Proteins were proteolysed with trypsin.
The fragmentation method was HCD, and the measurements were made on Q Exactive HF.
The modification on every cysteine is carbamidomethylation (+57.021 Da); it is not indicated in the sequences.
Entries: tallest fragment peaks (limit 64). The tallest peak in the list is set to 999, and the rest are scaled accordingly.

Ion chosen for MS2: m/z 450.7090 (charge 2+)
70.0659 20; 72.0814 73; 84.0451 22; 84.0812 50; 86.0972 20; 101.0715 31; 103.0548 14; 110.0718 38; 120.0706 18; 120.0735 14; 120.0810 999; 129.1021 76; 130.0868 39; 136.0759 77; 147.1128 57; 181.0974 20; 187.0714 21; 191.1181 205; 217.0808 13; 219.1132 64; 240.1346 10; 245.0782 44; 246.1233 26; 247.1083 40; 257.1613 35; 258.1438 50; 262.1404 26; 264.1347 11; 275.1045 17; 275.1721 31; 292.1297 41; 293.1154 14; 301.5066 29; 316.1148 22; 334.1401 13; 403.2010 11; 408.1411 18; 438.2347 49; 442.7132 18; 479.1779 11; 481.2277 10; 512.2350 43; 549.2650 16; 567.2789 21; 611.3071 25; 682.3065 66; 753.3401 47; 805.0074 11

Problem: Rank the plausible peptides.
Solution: FADEYQK (prob. 0.99)

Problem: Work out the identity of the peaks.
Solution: 84.0451 -> imm. E-H2O, 84.0812 -> imm. K-NH3, 101.0715 -> imm. Q, 120.0810 -> imm. F, 129.1021 -> y1-H2O+, 130.0868 -> y1-NH3+, 136.0759 -> imm. Y, 147.1128 -> y1+, 187.0714 -> internal AD, 191.1181 -> a2+, 217.0808 -> internal DE-CO, 219.1132 -> b2+, 245.0782 -> internal DE, 257.1613 -> y2-H2O+, 258.1438 -> y2-NH3+, 264.1347 -> internal YQ-CO, 275.1045 -> internal EY-H2O, 275.1721 -> y2+, 292.1297 -> internal YQ, 293.1154 -> internal EY, 316.1148 -> internal ADE, 334.1401 -> b3+, 408.1411 -> internal DEY, 438.2347 -> y3+, 479.1779 -> internal ADEY, 549.2650 -> y4-H2O+, 567.2789 -> y4+, 682.3065 -> y5+, 753.3401 -> y6+

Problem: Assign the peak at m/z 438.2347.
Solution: m/z 438.2347, ion y3+, the last 3 residues (YQK), charge 1+.